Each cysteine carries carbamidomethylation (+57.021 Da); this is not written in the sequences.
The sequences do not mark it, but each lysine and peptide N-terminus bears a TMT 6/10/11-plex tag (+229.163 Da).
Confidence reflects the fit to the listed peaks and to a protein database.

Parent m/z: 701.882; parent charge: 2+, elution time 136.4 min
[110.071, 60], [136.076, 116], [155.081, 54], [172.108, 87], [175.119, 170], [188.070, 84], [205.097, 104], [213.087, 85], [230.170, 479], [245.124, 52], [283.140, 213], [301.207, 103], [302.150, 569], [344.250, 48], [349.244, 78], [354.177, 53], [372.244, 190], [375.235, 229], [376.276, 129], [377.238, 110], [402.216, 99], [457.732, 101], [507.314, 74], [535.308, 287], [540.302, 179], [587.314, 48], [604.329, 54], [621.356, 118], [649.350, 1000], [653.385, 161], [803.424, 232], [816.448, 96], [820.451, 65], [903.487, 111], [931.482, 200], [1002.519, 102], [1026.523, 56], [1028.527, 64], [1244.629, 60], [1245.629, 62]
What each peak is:
  136.076 immonium Y
  175.119 y1
  230.170 intact tag
  245.124 y2-NH3
  349.244 a1
  375.235 y3
  377.238 b1
  540.302 b2
  587.314 y5
  653.385 b3
  816.448 b4
  1026.523 y8
  1028.527 b6
Sequence: FYLYPDISR
Assignment confidence: moderate
Alternative assignments: FYLYPDLSR - very low
Precursor neutral mass: 1401.749 Da

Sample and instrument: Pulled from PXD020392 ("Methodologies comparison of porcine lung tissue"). The sample originates from Sus scrofa domesticus. Recorded for this sample: material: lung tissue; tmt mix: control and hydrogen sulfide inhalation lung samples; fraction: fraction 4. Digest: trypsin. How were the spectra acquired? On Orbitrap Fusion Lumos, using HCD.